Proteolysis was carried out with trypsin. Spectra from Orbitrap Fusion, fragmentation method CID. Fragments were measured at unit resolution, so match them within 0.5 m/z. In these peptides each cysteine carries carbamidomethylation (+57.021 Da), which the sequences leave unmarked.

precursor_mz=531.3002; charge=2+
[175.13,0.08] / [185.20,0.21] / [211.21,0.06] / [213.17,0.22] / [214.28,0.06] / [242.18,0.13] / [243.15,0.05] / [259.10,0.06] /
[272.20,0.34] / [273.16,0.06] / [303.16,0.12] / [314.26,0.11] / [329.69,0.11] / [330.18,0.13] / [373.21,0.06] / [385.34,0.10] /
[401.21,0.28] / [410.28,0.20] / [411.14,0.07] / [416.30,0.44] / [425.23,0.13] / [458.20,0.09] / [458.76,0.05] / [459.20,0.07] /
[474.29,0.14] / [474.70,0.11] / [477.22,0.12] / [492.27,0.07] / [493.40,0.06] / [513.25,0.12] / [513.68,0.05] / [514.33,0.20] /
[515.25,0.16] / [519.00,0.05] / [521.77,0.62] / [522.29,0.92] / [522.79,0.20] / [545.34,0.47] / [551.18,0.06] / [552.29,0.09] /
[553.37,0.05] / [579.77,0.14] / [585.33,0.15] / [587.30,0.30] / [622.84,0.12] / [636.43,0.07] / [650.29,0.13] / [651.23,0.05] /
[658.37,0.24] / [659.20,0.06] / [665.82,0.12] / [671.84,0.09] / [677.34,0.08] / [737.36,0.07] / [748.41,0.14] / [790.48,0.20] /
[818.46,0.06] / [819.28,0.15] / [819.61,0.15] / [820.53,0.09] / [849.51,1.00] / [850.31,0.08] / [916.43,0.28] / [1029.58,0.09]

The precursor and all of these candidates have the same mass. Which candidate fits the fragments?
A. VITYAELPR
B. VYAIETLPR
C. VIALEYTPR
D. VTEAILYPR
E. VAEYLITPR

A

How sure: 99%
What each peak is: 175.13 is y_1, 272.20 is y_2, 385.34 is y_3, 514.33 is y_4, 585.33 is y_5, 748.41 is y_6, 849.51 is y_7, 425.23 is y_7++, 213.17 is b_2, 314.26 is b_3, 477.22 is b_4, 677.34 is b_6, 790.48 is b_7, 416.30 is y_7-H2O++, 185.20 is a_2, 522.29 is prec-H2O++